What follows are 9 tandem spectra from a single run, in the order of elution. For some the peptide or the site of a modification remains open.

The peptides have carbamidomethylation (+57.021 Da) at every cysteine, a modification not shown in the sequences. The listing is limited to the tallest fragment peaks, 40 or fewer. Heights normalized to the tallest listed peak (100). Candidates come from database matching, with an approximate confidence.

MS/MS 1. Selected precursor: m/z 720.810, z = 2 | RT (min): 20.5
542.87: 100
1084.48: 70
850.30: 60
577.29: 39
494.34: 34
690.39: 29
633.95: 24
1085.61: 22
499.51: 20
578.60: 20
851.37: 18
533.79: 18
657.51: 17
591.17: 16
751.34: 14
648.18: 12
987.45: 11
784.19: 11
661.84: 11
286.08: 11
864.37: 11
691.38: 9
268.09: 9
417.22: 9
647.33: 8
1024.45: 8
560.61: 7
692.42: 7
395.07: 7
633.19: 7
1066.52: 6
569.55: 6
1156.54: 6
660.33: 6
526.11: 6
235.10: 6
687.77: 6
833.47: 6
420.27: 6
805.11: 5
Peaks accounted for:
417.22 → y4
577.29 → y5
690.39 → y6
850.30 → y7
987.45 → y8
494.34 → y8 2+
1084.48 → y9
542.87 → y9 2+
578.60 → y10 2+
286.08 → b2
591.17 → b5
751.34 → b6
864.37 → b7
1024.45 → b8
833.47 → y7-NH3
1066.52 → y9-H2O
268.09 → b2-H2O
691.38 → y6 13C
851.37 → y7 13C
1085.61 → y9 13C
Putative peptide: (fo)-EQAPHCICANGR
How sure: fair
Alternative assignments: none found
Neutral mass: 1439.605 Da

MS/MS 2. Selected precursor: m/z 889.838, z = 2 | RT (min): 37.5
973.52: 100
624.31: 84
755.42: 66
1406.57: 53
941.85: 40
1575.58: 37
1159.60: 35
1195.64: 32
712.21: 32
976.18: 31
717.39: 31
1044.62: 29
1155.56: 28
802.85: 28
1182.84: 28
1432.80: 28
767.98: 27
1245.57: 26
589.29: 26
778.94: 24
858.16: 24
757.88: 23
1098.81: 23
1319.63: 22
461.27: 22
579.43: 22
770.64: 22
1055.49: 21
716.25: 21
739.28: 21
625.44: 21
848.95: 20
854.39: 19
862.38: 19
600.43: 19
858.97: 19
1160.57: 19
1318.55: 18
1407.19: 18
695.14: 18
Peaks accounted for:
461.27 → y4
624.31 → y5
755.42 → y6
973.52 → y8
1044.62 → y9
1159.60 → y10
1319.63 → y11
1406.57 → y12
854.39 → y15 2+
1155.56 → b11
1318.55 → b12
1575.58 → b14
717.39 → b7-H2O
625.44 → y5 13C
1160.57 → y10 13C
Putative peptide: ADGESCS(fo)ASMMYQEGK
How sure: good
Alternative assignments: none found
Molecular formula: C69H107N19O30S3; Calculated mass: 1777.6593 Da; Protein: Antithrombin-III (SERPINC1, P01008); Neutral mass: 1777.661 Da

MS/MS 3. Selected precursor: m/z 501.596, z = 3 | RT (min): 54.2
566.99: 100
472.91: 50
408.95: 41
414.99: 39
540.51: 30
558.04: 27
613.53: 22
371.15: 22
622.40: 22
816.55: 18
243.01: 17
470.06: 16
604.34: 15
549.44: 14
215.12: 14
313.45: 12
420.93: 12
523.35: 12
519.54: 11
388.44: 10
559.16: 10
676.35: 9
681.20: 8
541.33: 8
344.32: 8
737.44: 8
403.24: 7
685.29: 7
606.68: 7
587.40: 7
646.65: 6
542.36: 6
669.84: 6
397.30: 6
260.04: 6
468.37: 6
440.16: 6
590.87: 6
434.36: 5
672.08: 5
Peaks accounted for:
388.44 → y3
519.54 → y4
816.55 → y7
408.95 → y7 2+
472.91 → y8 2+
523.35 → y9 2+
566.99 → y10 2+
622.40 → y11 2+
672.08 → y12 2+
260.04 → b2
371.15 → b3
344.32 → b6 2+
613.53 → y11-H2O 2+
440.16 → b4-H2O
549.44 → b10-H2O 2+
558.04 → y10-H2O 2+ or b10 2+
Putative peptide: CVQ(-nh3)STKPSLMIQK
How sure: fair
Alternative assignments: none found
Neutral mass: 1501.766 Da

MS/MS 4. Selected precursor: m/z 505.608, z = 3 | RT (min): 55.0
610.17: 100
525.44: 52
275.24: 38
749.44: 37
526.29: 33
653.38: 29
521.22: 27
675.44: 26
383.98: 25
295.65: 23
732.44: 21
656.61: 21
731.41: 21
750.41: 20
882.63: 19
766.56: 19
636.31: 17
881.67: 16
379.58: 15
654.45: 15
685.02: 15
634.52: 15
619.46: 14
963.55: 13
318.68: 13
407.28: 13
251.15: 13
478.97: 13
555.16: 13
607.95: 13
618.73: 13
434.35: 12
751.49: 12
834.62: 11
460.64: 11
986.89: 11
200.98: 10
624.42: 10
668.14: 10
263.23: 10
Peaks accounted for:
275.24 → y3
525.44 → y5
263.23 → y5 2+
653.38 → y6
766.56 → y7
383.98 → y7 2+
881.67 → y8
555.16 → y10 2+
675.44 → y12 2+
407.28 → b3
521.22 → b4
634.52 → b5
749.44 → b6
656.61 → b11 2+
685.02 → b12 2+
610.17 → y11-H2O 2+
731.41 → b6-H2O
251.15 → a2
654.45 → y6 13C
750.41 → b6 13C
Putative peptide: (fo)-HIQNIDIQHLAGK
How sure: good
Alternative assignments: none found
Molecular formula: C66H107N21O20; Calculated mass: 1513.8001 Da; Protein: Apolipoprotein B-100 (APOB, P04114); Neutral mass: 1513.802 Da

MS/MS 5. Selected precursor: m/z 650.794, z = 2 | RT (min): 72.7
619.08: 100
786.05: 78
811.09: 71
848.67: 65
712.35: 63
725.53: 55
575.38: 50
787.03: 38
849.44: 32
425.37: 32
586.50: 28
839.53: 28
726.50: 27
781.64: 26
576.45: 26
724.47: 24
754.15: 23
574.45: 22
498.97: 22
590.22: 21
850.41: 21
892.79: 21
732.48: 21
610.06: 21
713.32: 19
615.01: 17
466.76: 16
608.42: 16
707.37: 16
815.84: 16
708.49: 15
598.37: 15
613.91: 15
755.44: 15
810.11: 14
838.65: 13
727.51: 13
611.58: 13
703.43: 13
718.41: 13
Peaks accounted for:
598.37 → y4
712.35 → y5
849.44 → y6
425.37 → y6 2+
498.97 → y7 2+
703.43 → b5
713.32 → y5 13C
Putative peptide: (fo)-YIFHNFM(ox)ER
How sure: speculative
Alternative assignments: none found
Neutral mass: 1299.573 Da

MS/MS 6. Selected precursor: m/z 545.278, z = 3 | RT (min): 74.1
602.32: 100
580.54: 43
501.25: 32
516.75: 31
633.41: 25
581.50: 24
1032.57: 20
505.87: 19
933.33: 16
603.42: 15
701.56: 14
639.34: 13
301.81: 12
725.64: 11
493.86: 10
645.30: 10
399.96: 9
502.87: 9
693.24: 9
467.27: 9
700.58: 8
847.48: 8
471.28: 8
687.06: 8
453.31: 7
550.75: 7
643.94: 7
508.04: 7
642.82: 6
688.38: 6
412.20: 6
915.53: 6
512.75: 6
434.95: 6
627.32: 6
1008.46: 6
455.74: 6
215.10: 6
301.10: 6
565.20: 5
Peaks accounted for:
602.32 → y6
301.81 → y6 2+
501.25 → y10 2+
550.75 → y11 2+
643.94 → y12 2+
725.64 → y13 2+
633.41 → b5
467.27 → b8 2+
1032.57 → b9
516.75 → b9 2+
434.95 → y9-H2O 2+
915.53 → b8-H2O
508.04 → b9-H2O 2+
603.42 → y6 13C
Putative peptide: ALYWVN(deam)GQVPDGVSK
How sure: fair
Alternative assignments: ALYWVNGQ(deam)VPDGVSK - speculative
Protein: Apolipoprotein B-100 (APOB, P04114); Neutral mass: 1632.812 Da

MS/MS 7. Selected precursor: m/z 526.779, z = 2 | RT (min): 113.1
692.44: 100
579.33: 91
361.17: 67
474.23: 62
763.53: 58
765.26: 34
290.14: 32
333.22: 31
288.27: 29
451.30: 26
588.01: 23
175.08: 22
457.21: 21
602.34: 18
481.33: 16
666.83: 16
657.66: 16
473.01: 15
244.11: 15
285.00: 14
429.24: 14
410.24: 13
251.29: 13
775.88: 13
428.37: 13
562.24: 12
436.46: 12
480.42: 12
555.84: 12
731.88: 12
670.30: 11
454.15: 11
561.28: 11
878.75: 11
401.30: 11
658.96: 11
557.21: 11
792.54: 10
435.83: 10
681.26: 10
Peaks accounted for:
175.08 → y1
288.27 → y2
451.30 → y3
579.33 → y4
692.44 → y5
763.53 → y6
290.14 → b2
361.17 → b3
474.23 → b4
602.34 → b5
765.26 → b6
457.21 → b4-NH3
333.22 → a3
Putative peptide: (fo)-FNALQYLR
How sure: good
Alternative assignments: none found
Molecular formula: C49H73N13O13; Calculated mass: 1051.5451 Da; Protein: Lumican (LUM, P51884); Neutral mass: 1051.543 Da

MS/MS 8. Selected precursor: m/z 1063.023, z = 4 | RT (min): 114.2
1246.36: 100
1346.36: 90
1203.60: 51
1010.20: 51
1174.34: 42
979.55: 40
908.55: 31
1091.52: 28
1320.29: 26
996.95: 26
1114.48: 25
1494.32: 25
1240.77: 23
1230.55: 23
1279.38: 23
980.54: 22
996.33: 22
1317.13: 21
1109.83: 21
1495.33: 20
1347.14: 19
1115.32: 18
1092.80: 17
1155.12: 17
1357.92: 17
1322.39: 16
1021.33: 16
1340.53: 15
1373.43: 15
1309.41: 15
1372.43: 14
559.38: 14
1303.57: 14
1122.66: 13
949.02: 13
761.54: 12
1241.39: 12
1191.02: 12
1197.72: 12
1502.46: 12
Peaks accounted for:
559.38 → y5
761.54 → y7
908.55 → y8
979.55 → y9
1092.80 → y10
1357.92 → y12
1230.55 → y21 2+
1494.32 → y26 2+
996.95 → y26 3+
1155.12 → y30 3+
1174.34 → y31 3+
1246.36 → y33 3+
1279.38 → y34 3+
1346.36 → y36 3+
1114.48 → b30 3+
980.54 → y9 13C
Putative peptide: VLSNVESGFSLKPCALSEIGCHMNIFQHLAFSDVDVAR isolated at M+1
How sure: speculative
Alternative assignments: VLSNVESGFSLKPCALSEIGCHMN(deam)IFQHLAFSDVDVAR - speculative; VLSN(deam)VESGFSLKPCALSEIGCHMNIFQHLAFSDVDVAR - speculative; VLSNVESGFSLKPCALSEIGCHMNIFQ(deam)HLAFSDVDVAR - speculative
Neutral mass: 4248.063 Da (M+1 peak)

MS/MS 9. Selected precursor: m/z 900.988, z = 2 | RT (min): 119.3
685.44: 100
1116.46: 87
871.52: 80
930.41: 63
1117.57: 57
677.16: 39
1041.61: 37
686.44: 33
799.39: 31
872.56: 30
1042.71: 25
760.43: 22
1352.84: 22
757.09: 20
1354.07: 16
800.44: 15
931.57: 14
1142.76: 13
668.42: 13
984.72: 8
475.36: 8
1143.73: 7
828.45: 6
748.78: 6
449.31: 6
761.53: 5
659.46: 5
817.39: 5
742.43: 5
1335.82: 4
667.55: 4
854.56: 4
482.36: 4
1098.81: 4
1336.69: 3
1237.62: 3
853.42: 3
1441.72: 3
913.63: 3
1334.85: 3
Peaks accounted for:
475.36 → y4
685.44 → y6
871.52 → y7
984.72 → y8
1041.61 → y9
1142.76 → y10
1352.84 → y12
677.16 → y12 2+
757.09 → y13 2+
449.31 → b3
659.46 → b5
760.43 → b6
817.39 → b7
930.41 → b8
1116.46 → b9
667.55 → y6-H2O
668.42 → y6-NH3
853.42 → y7-H2O
854.56 → y7-NH3
1237.62 → y11-H2O
1334.85 → y12-H2O
1335.82 → y12-NH3
742.43 → b6-H2O
799.39 → b7-H2O
686.44 → y6 13C
761.53 → b6 13C
800.44 → b7-H2O 13C
872.56 → y7 13C
931.57 → b8 13C
1042.71 → y9 13C
1117.57 → b9 13C
1143.73 → y10 13C
1336.69 → y12-NH3 13C
Putative peptide: (fo)-FICPLTGLWPINTLK
How sure: good
Alternative assignments: none found
Molecular formula: C86H133N19O21S; Calculated mass: 1799.9644 Da; Protein: Beta-2-glycoprotein 1 (APOH, P02749); Neutral mass: 1799.961 Da

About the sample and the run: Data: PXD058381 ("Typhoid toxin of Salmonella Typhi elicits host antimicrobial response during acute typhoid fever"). Derived from Homo sapiens. Plasma proteomics of human participants challenged with wild-type toxigenic or toxin-negative Salmonella Typhi, compared with uninfected baseline samples. The study asks which host proteins are released in response to typhoid toxin during bacteraemia. Conditions of this sample: material: blood plasma, immunodepleted of 14 abundant proteins. Protein cleavage by trypsin. MS/MS on LTQ Orbitrap Elite, fragmentation by CID. Fragment masses are of low resolution, good to about 0.5 m/z.